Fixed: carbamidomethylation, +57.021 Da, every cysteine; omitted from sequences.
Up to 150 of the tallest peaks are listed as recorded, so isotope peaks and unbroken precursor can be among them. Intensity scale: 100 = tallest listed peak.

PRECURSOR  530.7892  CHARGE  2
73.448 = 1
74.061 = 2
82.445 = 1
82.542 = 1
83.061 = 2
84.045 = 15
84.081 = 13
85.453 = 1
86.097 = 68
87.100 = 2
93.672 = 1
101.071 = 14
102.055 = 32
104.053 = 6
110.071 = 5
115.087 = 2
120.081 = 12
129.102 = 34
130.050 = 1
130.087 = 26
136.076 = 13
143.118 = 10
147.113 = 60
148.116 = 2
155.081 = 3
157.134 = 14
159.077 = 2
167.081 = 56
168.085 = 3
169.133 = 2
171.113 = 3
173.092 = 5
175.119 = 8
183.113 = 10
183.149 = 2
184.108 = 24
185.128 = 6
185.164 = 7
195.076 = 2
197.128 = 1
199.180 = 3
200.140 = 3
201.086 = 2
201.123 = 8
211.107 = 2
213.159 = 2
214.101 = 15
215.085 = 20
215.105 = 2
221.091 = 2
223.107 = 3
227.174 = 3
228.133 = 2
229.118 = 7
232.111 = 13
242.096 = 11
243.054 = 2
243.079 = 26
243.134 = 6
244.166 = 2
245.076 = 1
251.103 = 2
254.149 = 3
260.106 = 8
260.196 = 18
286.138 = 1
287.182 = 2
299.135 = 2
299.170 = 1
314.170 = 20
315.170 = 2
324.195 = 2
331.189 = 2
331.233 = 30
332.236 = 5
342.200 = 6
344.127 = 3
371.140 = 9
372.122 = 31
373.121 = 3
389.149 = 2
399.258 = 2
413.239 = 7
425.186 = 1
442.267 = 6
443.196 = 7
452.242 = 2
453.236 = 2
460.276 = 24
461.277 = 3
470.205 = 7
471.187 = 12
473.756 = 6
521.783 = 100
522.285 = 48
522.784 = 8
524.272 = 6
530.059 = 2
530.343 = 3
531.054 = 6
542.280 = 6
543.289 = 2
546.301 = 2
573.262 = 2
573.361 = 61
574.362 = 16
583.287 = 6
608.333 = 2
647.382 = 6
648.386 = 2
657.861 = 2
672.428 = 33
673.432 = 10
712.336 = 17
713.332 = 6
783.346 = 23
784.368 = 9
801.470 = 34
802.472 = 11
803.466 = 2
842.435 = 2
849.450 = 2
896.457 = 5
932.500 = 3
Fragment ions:
- 147.113: y1
- 260.196: y2
- 331.233: y3
- 460.276: y4
- 573.361: y5
- 287.182: y5^2
- 672.428: y6
- 801.470: y7
- 260.106: b2
- 389.149: b3
- 129.102: y1-H2O
- 130.087: y1-NH3
- 442.267: y4-H2O
- 242.096: b2-H2O
- 243.079: b2-NH3
- 371.140: b3-H2O
- 372.122: b3-NH3
- 470.205: b4-H2O
- 471.187: b4-NH3
- 583.287: b5-H2O
- 712.336: b6-H2O
- 896.457: b8-H2O
- 101.071: a1
- 232.111: a2
- 521.783: prec-H2O^2
- 157.134: int(AI-CO)
- 173.092: int(EA-CO)
- 185.128: int(AI)
- 185.164: int(VL-CO)
- 201.086: int(EA)
- 201.123: int(EV-CO)
- 211.107: int(EV-H2O)
- 213.159: int(VL)
- 229.118: int(EV)
- 243.134: int(LE)
- 314.170: int(LEA)
- 342.200: int(EVL)
- 413.239: int(VLEA)
- 84.045: immonium E-H2O
- 84.081: immonium K-NH3
- 86.097: immonium L/I
- 102.055: immonium E
- 104.053: immonium M
- 87.100: immonium L/I+i
- 148.116: y1+i
- 332.236: y3+i
- 461.277: y4+i
- 522.285: prec-H2O^2+i
- 522.784: prec-H2O^2+2i
- 574.362: y5+i
- 673.432: y6+i
- 802.472: y7+i
Putative peptide: QMEVLEAIK
Estimated probability: 99%
Other contenders: nothing close
Calculated mass: 1059.5634 Da; Precursor error: +0.4 ppm; Explained intensity: 72%; Order not fixed by the main ion series: Q1-M2

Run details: Proteolysis was carried out with trypsin.